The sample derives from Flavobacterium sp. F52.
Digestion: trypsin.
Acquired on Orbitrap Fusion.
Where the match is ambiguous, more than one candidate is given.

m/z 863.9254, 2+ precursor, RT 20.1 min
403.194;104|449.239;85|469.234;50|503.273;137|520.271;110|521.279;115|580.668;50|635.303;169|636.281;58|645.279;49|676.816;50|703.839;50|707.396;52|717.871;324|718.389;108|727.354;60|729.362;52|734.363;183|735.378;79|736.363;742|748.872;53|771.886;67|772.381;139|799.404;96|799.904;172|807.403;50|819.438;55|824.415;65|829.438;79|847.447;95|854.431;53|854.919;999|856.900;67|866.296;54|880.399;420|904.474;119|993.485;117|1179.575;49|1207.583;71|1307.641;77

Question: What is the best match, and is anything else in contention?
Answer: EYKVDVIGGDTTSSQK [99%]

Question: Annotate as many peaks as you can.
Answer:
prec-H2O++	854.919
y9+	880.399
y14++	717.871
b6+	734.363
y15++ isotope	799.904
b5+	635.303
b8+	904.474
y10+	993.485
b4+	520.271
b3-H2O+	403.194
y15++	799.404
b7+	847.447
y4+	449.239
b7-H2O+	829.438
y12+	1207.583